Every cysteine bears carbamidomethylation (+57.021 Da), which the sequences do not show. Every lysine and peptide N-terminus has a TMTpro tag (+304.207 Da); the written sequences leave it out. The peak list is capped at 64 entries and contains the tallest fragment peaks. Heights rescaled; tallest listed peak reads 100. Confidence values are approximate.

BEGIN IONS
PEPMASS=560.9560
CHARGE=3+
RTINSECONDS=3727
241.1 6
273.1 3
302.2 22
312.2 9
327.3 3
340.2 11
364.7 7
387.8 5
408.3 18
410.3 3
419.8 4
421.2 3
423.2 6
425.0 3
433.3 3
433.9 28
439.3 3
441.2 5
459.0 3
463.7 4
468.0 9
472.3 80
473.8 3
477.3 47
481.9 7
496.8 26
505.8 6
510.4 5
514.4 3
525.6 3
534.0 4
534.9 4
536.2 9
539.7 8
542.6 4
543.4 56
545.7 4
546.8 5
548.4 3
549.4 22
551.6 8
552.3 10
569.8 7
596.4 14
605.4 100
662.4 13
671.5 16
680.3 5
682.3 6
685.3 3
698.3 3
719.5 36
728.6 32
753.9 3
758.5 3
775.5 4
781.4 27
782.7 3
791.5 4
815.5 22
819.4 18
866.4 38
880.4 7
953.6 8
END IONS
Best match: EDLGFSGQAPAER
Confidence in the match: very high
Mods: only the fixed ones
Elemental formula: C66[13C]7H114N18[15N]2O25
Monoisotopic mass: 1679.8440 Da
Precursor error: +1.3 ppm
Share of listed intensity explained: 63%
Bonds covered: 9 of 12
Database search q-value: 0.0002
Protein match: Prosaposin receptor GPR37 (Gpr37, Q9QY42)
Position in protein: 393-405
Organism: Mus musculus
Neutral mass: 1679.846 Da
Order taken from the database: E1-D2, P10-E12
What each peak is:
605.4  b9(2+)
472.3  y4
543.4  y5
477.3  b6(2+)
719.5  b4
728.6  y7
433.9  b5(2+)
496.8  b7-18(2+)
549.4  b2
815.5  y8
408.3  y8(2+)
671.5  y6
596.4  b9-18(2+)
662.4  b3
953.6  b6
481.9  y9(2+)
510.4  y10(2+)
753.9  b12(2+)

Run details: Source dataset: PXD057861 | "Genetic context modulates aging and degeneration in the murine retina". The sample was obtained from Mus musculus. The sample: material: retina; mixed conditions: nine mouse strains at 4, 12 and 18 months, both sexes, plus pooled carrier channel. For digestion, trypsin was used. Fragmentation was carried out by CID, with Orbitrap Eclipse as the instrument. Fragment tolerance: 0.5 m/z.